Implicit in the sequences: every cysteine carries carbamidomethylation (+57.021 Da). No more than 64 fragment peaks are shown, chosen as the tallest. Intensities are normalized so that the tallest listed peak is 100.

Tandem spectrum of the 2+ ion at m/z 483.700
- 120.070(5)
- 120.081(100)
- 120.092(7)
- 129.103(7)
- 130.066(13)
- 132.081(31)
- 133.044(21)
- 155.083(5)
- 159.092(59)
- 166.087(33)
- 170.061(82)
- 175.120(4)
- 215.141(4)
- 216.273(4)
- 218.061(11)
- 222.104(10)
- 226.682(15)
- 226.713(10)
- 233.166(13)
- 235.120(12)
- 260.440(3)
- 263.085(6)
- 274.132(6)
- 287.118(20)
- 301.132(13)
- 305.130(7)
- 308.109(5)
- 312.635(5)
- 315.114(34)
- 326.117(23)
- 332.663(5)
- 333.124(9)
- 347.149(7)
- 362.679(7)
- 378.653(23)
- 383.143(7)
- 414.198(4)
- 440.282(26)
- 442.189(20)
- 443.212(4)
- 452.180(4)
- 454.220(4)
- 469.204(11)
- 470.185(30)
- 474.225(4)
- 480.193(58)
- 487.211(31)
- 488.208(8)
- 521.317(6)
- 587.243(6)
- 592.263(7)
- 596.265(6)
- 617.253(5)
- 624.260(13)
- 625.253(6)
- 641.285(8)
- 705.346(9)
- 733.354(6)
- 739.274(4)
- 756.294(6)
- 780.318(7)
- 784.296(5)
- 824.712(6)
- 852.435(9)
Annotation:
166.087  y1
326.117  y2
383.143  y3
480.193  y4
617.253  y5
780.318  y6
487.211  b3
641.285  b5
308.109  y2-H2O
469.204  b3-H2O
315.114  PGC internal
120.081  immonium F
133.044  immonium C(cam)
159.092  immonium W
Assignment: WYHPGCF
Certainty: high, 99%
Alternative assignments: none found
Theoretical neutral mass: 965.3854 Da; Explained intensity: 43%; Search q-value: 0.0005; Protein match: Poly [ADP-ribose] polymerase 1 (PARP1, P09874); Residues: 157-163; Taxon: Homo sapiens; Observed mass: 965.385 Da; Termini: one end was not made by the enzyme; Residues whose order the peaks leave open: none

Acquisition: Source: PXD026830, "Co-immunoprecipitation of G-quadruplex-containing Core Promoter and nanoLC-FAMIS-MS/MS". Source organism: Homo sapiens. The proteins had been digested by trypsin. Instrument: Orbitrap Exploris 480, HCD.